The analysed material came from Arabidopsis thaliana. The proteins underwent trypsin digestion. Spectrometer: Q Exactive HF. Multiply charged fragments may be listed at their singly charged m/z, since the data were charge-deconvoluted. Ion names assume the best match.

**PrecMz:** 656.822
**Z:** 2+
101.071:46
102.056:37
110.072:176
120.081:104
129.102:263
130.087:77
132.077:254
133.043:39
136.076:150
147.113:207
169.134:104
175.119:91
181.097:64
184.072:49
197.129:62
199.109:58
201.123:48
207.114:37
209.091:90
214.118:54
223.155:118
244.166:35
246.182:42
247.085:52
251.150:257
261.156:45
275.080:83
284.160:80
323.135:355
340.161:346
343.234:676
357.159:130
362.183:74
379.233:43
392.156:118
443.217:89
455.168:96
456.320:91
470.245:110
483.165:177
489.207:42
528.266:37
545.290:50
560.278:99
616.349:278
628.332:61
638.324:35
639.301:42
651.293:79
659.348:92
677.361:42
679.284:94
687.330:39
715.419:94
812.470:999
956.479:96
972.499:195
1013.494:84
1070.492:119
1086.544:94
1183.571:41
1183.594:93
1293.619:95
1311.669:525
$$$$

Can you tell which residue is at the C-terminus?
Lysine (K)

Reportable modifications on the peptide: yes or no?
Yes, it bears carbamidomethylation on C4 and carbamidomethylation on C7.

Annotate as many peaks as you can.
147.113 y1 | 246.182 y2 | 343.234 y3 | 456.320 y4 | 616.349 y5 | 715.419 y6 | 812.470 y7 | 972.499 y8 | 1086.544 y9 | 1183.594 y10 | 129.102 y1-18 | 130.087 y1-17 | 209.091 b2-18 | 323.135 b3-18 | 483.165 b4-18 | 679.284 b6-18 | 102.056 a1 | 199.109 a2 | 169.134 internal PV-28 | 197.129 internal PV | 247.085 internal NC(cam)-28 | 275.080 internal NC(cam) | 357.159 internal C(cam)PV | 470.245 internal PVC(cam)I | 133.043 Imm-C(cam)

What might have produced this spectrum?
EPNC(cam)PVC(cam)IPVK [very strong, 99%]

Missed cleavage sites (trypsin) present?
No missed cleavages.